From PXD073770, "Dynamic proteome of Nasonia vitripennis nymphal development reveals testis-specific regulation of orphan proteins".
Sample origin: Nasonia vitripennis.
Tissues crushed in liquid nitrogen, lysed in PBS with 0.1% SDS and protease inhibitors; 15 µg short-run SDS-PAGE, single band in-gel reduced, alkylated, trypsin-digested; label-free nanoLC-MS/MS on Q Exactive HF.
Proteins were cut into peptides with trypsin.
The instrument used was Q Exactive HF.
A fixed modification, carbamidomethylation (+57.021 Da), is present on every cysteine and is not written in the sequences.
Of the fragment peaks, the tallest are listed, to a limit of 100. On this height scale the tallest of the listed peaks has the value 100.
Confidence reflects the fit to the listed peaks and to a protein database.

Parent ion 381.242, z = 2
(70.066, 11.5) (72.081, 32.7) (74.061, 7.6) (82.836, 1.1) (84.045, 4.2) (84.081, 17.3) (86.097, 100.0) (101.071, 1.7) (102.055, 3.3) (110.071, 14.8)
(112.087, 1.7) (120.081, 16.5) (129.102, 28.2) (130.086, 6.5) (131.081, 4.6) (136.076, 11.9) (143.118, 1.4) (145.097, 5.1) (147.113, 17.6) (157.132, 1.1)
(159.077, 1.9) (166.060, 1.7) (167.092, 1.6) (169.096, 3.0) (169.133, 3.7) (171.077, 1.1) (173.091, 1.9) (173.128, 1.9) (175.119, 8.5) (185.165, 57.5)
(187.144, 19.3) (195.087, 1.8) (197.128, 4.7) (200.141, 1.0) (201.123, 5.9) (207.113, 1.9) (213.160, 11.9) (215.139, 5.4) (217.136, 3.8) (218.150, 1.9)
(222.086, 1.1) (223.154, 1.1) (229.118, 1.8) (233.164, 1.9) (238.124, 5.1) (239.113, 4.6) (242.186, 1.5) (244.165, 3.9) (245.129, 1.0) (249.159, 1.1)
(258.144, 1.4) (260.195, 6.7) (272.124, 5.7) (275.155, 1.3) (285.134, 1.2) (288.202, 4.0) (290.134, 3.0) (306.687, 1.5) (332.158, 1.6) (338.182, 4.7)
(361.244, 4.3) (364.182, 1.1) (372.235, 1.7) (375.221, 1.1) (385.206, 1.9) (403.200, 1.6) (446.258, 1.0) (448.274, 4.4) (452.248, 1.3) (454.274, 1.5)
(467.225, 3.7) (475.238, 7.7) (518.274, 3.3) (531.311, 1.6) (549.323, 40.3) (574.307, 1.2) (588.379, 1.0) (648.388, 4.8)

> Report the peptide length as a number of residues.
Its length is 7 residues.

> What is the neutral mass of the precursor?
760.469 Da [(m/z − 1.00728) × 2].

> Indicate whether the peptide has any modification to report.
None to report.

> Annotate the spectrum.
y1 (147.11), y2 (260.20), y3 (361.24), y4 (448.27), y5 (549.32), y6 (648.39), b2 (213.16), y1-H2O (129.10), y1-NH3 (130.09), y2-H2O (242.19), y5-H2O (531.31), a2 (185.17), p-H2O²⁺ (372.24), int(VT-CO) (173.13), int(TL-CO) (187.14), int(TL-H2O) (197.13), int(VT) (201.12), int(TL) (215.14), int(TST-H2O) (272.12), int(TST) (290.13), V immonium (72.08), T immonium (74.06), K-NH3 immonium (84.08), L/I immonium (86.10)

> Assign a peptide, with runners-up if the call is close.
LVTSTLK - secure, 99%